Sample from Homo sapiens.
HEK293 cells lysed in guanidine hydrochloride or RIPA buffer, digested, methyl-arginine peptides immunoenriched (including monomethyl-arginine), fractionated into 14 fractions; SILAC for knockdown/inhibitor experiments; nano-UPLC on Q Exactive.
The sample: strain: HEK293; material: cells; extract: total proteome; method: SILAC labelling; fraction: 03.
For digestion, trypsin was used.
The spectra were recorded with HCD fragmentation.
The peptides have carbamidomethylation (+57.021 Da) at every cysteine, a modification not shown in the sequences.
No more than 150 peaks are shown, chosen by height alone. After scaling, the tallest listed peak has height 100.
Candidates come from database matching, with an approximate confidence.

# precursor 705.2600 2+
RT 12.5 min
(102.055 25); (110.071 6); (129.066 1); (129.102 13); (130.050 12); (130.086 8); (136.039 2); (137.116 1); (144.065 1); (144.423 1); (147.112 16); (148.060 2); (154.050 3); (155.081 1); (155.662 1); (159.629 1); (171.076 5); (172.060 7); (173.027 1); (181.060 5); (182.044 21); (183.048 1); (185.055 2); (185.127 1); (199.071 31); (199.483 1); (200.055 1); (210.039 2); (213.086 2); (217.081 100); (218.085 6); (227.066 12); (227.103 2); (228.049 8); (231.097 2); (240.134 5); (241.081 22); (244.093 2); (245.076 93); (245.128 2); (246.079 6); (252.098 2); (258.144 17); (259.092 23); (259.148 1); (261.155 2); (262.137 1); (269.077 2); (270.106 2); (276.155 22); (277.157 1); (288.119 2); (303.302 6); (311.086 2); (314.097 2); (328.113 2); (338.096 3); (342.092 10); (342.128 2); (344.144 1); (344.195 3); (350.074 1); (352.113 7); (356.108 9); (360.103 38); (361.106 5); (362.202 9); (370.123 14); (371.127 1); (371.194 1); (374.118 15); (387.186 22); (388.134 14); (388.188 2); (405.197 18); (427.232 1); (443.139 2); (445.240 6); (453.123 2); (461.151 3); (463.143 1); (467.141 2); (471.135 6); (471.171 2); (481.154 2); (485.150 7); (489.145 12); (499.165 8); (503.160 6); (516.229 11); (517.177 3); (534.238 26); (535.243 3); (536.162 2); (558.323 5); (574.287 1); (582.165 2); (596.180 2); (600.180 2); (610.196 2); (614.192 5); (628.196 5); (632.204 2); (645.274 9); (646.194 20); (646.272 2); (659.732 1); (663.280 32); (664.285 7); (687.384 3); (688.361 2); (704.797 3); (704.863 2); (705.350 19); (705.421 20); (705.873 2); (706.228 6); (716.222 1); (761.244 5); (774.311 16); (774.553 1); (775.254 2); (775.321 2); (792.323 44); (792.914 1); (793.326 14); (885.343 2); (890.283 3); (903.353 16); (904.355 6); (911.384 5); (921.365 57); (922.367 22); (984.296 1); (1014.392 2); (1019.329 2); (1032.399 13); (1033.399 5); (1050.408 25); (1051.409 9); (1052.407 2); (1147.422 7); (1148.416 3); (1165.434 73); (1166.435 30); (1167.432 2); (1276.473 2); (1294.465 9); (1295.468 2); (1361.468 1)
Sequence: N(deam)EDEEEEEEEK (strong, 90%)
Mass error: +3.7 ppm
Matched intensity: 75%
Cleavages seen: 10 of 10
Protein match: FACT complex subunit SPT16 (SUPT16H, Q9Y5B9)
Protein positions: 434-444
Measured neutral mass: 1408.505 Da
Stretches of unproven order: none
Assigned peaks: 217.08 [a2], 245.08 [b2], 1165.43 [y9], 921.37 [y7], 792.32 [y6], 360.10 [b3], 663.28 [y5], 1166.44 [y9 M+1], 534.24 [y4], 1050.41 [y8], 102.06 [imm E], 259.09 [internal EE], 241.08 [internal EE-H2O], 922.37 [y7 M+1], 387.19 [y3-H2O], 276.16 [y2], 405.20 [y3], 258.14 [y2-H2O], 147.11 [y1], 774.31 [y6-H2O], 903.35 [y7-H2O], 374.12 [internal EDE], 388.13 [internal EEE], 370.12 [internal EEE-H2O], 793.33 [y6 M+1], 129.10 [y1-H2O], 1032.40 [y8-H2O], 227.07 [b2-H2O], 489.15 [b4], 516.23 [y4-H2O], 342.09 [b3-H2O], 356.11 [internal EDE-H2O], 645.27 [y5-H2O], 1294.47 [y10], 1051.41 [y8 M+1], 130.09 [y1-NH3], 228.05 [b2-NH3], 1147.42 [y9-H2O], 664.29 [y5 M+1], 904.36 [y7-H2O M+1], 471.14 [b4-H2O], 503.16 [internal EDEE], 218.09 [a2 M+1], 246.08 [b2 M+1], 1033.40 [y8-H2O M+1], 361.11 [b3 M+1], 535.24 [y4 M+1], 461.15 [a4], 517.18 [internal EEEE], 1167.43 [y9 M+2], 1276.47 [y10-H2O], 1295.47 [y10 M+1], 388.19 [y3-H2O M+1], 600.18 [b5-H2O], 775.32 [y6-H2O M+1], 1052.41 [y8 M+2], 646.27 [y5-H2O M+1], 231.10 [internal EE-CO], 371.13 [internal EEE-H2O M+1], 277.16 [y2 M+1], 259.15 [y2-H2O M+1]